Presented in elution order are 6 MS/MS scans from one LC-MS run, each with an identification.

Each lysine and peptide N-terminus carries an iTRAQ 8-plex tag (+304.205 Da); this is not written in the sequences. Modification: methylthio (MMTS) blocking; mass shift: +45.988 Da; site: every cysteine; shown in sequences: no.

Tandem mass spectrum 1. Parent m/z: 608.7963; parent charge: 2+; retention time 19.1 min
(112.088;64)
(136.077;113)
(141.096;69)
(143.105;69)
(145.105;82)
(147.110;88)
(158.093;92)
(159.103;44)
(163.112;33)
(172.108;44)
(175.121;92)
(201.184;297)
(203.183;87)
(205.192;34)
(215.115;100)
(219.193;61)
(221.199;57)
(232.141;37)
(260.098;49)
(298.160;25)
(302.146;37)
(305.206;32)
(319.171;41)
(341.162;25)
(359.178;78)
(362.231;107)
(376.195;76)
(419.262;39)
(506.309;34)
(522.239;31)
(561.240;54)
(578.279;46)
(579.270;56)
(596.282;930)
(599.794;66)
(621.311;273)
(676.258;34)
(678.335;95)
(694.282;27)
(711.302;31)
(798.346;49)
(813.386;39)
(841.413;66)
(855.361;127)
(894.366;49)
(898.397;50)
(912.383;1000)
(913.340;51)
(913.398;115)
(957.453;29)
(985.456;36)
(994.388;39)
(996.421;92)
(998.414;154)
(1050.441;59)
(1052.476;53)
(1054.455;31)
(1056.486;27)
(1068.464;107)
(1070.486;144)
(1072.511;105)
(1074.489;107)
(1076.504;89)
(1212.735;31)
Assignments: y1 +R 175.12, y2 +G 232.14, y3 +S 319.17, y4 +G 376.20, y6 +GY 596.28, y7 +D 711.30, y8 +S 798.35, y9 +G 855.36, b1 +G 362.23, b2 +G 419.26, b4 +SD 621.31, b5 +G 678.34, b6 +Y 841.41, b8 +GS 985.46, y1-NH3 158.09, y2-NH3 215.12, y3-NH3 302.15, y5-NH3 522.24, y6-H2O 578.28, y7-NH3 694.28, prec-H2O^2 599.79, immonium R-NH3 112.09, immonium Y 136.08
ID: GGSDGYGSGR
Confidence: 99%
Other possibilities: none
Modifications: only the fixed ones
Precursor mass error: -0.5 ppm
Explained intensity: 41%
Source protein: Heterogeneous nuclear ribonucleoproteins A2/B1 (HNRNPA2B1, P22626)
Protein positions: 229-238
Organism: Homo sapiens
Order taken from the database: none

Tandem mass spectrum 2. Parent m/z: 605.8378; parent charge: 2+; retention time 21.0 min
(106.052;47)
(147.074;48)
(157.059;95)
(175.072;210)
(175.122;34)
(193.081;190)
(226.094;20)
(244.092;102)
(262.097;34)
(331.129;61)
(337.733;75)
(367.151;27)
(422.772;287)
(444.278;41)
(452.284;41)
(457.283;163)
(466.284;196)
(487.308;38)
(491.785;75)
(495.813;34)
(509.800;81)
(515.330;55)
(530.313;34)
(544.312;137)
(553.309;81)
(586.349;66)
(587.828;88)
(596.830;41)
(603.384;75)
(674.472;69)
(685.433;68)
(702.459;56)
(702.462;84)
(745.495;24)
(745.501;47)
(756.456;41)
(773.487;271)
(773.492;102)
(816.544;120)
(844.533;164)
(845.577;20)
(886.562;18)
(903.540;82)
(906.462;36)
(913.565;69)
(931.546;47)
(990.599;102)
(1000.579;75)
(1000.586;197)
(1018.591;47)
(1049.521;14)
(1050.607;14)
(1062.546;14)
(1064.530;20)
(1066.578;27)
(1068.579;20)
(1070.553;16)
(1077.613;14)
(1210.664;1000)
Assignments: y2 +SS 193.08, y4 +SS 367.15, b3 +RAA 603.38, b4 +V 702.46, b5 +A 773.49, b6 +A 844.53, b6^2 422.77, b7 +S 931.55, b7^2 466.28, b8 +S 1018.59, b8^2 509.80, b9^2 +S 553.31, y2-H2O 175.07, b2-NH3 515.33, b4-NH3 685.43, b5-NH3 756.46, b7-H2O 913.57, b7-H2O^2 457.28, b8-H2O 1000.59, b9-H2O^2 544.31, a5 745.50, a8 990.60, prec-H2O^2 596.83, prec 1210.66
ID: RAAVAASSSS
Confidence: 99%
Other possibilities: none
Modifications: only the fixed ones
Precursor mass error: -0.8 ppm
Explained intensity: 65%
Source protein: Large ribosomal subunit protein eL37 (RPL37, P61927)
Protein positions: 88-97
Organism: Homo sapiens
Order taken from the database: R1-A3

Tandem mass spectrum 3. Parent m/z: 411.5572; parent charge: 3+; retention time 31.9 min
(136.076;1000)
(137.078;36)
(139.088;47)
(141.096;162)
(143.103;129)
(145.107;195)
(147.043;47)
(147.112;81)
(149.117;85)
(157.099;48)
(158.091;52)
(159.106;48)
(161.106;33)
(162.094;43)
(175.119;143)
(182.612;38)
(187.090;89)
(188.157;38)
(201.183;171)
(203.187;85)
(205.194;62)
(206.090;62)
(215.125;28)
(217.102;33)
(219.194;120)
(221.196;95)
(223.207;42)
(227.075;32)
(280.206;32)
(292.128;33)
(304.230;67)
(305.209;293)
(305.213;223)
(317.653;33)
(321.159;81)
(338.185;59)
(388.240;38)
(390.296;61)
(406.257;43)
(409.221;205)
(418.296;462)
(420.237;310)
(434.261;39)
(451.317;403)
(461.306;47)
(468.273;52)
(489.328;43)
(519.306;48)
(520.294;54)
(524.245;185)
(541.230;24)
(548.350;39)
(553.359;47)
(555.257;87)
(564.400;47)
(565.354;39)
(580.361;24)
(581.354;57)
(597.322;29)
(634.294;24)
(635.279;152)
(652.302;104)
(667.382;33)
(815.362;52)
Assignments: y1 +R 175.12, y2 +Y 338.19, y3 +A 409.22, y4 +D 524.25, y5 +Q 652.30, y6 +Y 815.36, b1 +I 418.30, b2 +Y 581.35, y1-NH3 158.09, y2-NH3 321.16, y5-H2O 634.29, y5-NH3 635.28, y5-H2O^2 317.65, a1 390.30, a2 553.36, int(YQ) 292.13, immonium Y 136.08, intact tag 305.21, immonium Y 13C 137.08
ID: IYQDAYR
Confidence: 99%
Other possibilities: none
Modifications: only the fixed ones
Precursor mass error: -0.5 ppm
Explained intensity: 45%
Source protein: Transcription factor A, mitochondrial (TFAM, Q00059)
Protein positions: 98-104
Organism: Homo sapiens
Order taken from the database: none

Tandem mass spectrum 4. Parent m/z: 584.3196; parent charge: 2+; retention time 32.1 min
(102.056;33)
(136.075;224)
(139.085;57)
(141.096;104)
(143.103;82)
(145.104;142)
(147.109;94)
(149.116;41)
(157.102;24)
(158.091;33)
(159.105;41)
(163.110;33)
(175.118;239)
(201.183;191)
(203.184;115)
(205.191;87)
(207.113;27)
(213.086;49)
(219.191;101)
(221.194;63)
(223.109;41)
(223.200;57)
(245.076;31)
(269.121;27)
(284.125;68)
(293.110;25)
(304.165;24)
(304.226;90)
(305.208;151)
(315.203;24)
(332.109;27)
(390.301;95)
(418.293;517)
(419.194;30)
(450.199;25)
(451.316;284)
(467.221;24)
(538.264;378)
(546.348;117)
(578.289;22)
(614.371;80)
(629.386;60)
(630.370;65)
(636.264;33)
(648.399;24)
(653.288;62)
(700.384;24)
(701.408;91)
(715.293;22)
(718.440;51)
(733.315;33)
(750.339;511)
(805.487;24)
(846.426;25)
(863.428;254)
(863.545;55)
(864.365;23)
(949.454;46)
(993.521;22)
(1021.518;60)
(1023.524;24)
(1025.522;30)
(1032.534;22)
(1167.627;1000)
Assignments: y1 +R 175.12, y2 +E 304.17, y3 +Y 467.22, y4 +A 538.26, y5 +D 653.29, y6 +P 750.34, b1 +L 418.29, b3 +PD 630.37, b4 +A 701.41, b6 +YE 993.52, y1-NH3 158.09, y3-NH3 450.20, y5-NH3 636.26, y6-NH3 733.32, a1 390.30, prec 1167.63, int(PDA) 284.13, immonium Y 136.08
ID: LPDAYER
Confidence: 99%
Other possibilities: none
Modifications: only the fixed ones
Precursor mass error: +0.7 ppm
Explained intensity: 53%
Source protein: Glucose-6-phosphate 1-dehydrogenase (G6PD, P11413)
Protein positions: 433-439
Organism: Homo sapiens
Order taken from the database: none

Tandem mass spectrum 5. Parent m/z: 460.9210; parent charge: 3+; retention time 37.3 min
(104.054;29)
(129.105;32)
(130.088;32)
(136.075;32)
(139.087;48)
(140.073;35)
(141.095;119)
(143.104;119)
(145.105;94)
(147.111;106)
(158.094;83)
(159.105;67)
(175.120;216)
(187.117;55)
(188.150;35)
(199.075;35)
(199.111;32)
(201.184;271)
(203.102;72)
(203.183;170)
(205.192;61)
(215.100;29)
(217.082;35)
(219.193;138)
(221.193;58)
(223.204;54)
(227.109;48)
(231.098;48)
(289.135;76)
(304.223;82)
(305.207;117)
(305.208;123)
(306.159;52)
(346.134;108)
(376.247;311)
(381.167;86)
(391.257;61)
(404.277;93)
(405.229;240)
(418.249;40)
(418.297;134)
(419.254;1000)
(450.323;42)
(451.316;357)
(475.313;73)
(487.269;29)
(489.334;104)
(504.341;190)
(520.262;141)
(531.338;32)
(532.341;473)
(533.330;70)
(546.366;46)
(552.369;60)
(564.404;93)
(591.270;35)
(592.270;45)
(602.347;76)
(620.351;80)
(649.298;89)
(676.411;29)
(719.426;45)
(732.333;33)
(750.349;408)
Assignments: y1 +R 175.12, y2 +M 306.16, y3 +V 405.23, y4 +D 520.26, y5 +E 649.30, y6 +T 750.35, b1 +N 419.25, b2 +L 532.34, y1-NH3 158.09, y2-NH3 289.14, y6-H2O 732.33, a1 391.26, a2 504.34, int(TE-CO) 203.10, int(TE) 231.10, immonium M 104.05
ID: NLVTEDVMR
Confidence: 99%
Other possibilities: none
Modifications: only the fixed ones
Precursor mass error: +1.9 ppm
Explained intensity: 44%
Source protein: Glucose-6-phosphate isomerase (GPI, P06744)
Protein positions: 58-66
Organism: Homo sapiens
Order taken from the database: none

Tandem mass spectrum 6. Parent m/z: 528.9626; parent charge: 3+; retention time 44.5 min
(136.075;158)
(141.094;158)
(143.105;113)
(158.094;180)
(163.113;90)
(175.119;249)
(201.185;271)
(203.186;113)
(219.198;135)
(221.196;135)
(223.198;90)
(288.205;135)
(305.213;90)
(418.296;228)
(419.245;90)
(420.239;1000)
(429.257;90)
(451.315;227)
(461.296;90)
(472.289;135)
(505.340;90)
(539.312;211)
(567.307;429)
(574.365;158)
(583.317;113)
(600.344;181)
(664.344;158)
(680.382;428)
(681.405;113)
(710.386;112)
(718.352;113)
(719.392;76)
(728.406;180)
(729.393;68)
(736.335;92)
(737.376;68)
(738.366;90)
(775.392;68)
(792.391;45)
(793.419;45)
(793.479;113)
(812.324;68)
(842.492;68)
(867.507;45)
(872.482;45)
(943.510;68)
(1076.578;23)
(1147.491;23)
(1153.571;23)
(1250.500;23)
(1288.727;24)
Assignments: y1 +R 175.12, y2 +L 288.21, y5 +QTM(ox) 664.34, y6 +Q 792.39, y9^2 +FLL 583.32, b1 +D 420.24, b2 +F 567.31, b3 +L 680.38, b4 +L 793.48, y1-NH3 158.09, y4-CH4SO 472.29, y5-CH4SO 600.34, y6-CH4SO 728.41, y6-NH3 775.39, a2 539.31, intact tag 305.21
ID: DFLLQQTM(ox)LR
Confidence: 99%
Other possibilities: none
Modifications: oxidation on M8
Precursor mass error: +0.7 ppm
Explained intensity: 52%
Source protein: Lactoylglutathione lyase (GLO1, Q04760)
Protein positions: 29-38
Organism: Homo sapiens
Order taken from the database: Q6-M8

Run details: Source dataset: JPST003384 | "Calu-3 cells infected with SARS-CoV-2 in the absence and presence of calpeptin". Sample: Homo sapiens. Sample conditions: strain: Calu-3; material: cells. For digestion, trypsin was used. Measured on TripleTOF 5600.